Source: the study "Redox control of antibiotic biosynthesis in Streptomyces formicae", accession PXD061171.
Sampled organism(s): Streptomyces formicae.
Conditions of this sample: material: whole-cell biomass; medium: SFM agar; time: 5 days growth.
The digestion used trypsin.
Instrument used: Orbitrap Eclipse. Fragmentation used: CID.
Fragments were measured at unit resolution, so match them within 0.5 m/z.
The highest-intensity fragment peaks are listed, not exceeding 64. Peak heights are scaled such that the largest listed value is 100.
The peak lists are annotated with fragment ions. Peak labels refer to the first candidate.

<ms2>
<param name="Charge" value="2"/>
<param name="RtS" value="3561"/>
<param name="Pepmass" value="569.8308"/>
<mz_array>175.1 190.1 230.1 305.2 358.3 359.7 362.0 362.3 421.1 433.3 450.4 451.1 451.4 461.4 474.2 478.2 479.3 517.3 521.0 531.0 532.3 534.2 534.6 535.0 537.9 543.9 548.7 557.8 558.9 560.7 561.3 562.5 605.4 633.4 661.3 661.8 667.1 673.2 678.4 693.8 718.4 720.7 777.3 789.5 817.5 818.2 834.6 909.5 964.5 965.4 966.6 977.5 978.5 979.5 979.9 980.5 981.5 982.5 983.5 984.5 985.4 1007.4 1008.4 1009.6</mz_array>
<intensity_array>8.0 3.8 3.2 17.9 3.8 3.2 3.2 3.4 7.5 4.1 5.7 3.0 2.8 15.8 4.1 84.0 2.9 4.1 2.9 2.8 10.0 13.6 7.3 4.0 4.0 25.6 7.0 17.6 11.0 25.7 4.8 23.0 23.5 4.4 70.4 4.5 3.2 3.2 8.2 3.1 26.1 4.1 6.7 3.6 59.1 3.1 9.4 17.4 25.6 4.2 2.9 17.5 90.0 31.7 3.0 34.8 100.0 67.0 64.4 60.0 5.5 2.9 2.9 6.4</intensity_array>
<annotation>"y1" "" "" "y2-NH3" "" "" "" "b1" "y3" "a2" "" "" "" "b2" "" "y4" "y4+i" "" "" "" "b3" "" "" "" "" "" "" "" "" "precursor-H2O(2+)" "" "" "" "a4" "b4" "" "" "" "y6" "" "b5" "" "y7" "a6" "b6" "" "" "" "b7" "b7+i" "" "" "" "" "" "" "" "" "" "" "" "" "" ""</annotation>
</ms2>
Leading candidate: [TMTpro]-GVAEGVFR (0.99)
Share of listed intensity explained: 35% | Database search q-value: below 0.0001 | Precursor neutral mass: 1137.647 Da